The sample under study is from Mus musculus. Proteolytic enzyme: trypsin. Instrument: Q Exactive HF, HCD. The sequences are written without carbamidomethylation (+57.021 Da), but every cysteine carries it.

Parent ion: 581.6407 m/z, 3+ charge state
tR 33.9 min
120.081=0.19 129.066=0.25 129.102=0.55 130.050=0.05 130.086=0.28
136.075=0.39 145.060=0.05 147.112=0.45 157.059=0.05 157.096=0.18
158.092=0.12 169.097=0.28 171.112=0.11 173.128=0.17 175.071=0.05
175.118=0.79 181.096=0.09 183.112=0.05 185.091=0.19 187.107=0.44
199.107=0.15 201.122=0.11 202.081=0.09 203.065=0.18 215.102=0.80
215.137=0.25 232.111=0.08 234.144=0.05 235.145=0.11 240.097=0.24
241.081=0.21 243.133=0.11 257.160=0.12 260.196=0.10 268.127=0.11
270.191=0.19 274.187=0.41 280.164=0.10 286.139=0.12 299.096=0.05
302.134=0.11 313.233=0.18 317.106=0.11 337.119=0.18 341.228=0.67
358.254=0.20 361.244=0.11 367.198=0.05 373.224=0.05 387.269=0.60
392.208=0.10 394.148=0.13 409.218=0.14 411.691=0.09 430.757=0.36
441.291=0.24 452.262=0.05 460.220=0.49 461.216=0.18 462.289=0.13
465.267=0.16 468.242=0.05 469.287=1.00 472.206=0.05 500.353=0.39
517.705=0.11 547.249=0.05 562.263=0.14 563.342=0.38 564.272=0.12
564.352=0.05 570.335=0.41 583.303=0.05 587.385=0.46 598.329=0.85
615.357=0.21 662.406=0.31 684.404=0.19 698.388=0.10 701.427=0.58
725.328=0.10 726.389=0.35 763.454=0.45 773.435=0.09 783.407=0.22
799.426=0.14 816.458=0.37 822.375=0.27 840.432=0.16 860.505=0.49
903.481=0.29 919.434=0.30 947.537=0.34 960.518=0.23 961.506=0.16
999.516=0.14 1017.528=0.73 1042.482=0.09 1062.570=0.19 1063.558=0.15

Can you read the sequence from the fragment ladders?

Charge 3+ and m/z 581.6407 put the neutral mass of the precursor at 1741.900 Da.

The y ladder begins at 19.018 (water plus a proton) and is read from the C-terminus:
y1 175.118: +156.100 = R
y2 274.187: +99.069 = V
y3 387.269: +113.082 = L/I
y4 500.353: +113.084 = L/I
y5 587.385: +87.032 = S
y6 701.427: +114.042 = N
y7 816.458: +115.031 = D
y8 903.481: +87.023 = S
y ion 1017.528: +114.047 = a gap consistent with N, or G + G
From the last y ion to the whole peptide (MH+): 725.38 = residues not identified by this step

b ladder from the N-terminus, baseline proton = 1.007:
b2 270.191: +269.184 = a mass that would fit L/I + R
b3 341.228: +71.037 = A
b4 469.287: +128.059 = Q
b5 598.329: +129.042 = E
b6 726.389: +128.060 = Q
b7 783.407: +57.018 = G
b8 840.432: +57.025 = G
b10 1042.482: +202.050 = a mass that would fit D + S

That gives <269.184>AQEQGGSDNSLLVR; these steps do not settle the rest. Mass does not tell L from I, so L stands for either.

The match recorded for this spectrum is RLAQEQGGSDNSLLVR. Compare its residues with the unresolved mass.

- RL: calculated 269.185, observed 269.184
Total: 1741.907 Da calculated, 1741.900 Da from the precursor.

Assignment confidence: confident, 99%
Peaks accounted for: 175.118 [y1]; 274.187 [y2]; 387.269 [y3]; 500.353 [y4]; 587.385 [y5]; 701.427 [y6]; 816.458 [y7]; 903.481 [y8]; 1017.528 [y10]; 270.191 [b2]; 341.228 [b3]; 469.287 [b4]; 235.145 [b4++]; 598.329 [b5]; 726.389 [b6]; 783.407 [b7]; 392.208 [b7++]; 840.432 [b8]; 1042.482 [b10]; 158.092 [y1-NH3]; 257.160 [y2-NH3]; 684.404 [y6-NH3]; 799.426 [y7-NH3]; 999.516 [y10-H2O]; 452.262 [b4-NH3]; 313.233 [a3]; 441.291 [a4]; 570.335 [a5]; 698.388 [a6]; 145.060 [int GS]; 173.128 [int SL-CO]; 175.071 [int SD-CO]; 183.112 [int SL-H2O]; 201.122 [int SL]; 202.081 [int NS]; 203.065 [int SD]; 299.096 [int SDN-H2O]; 317.106 [int SDN]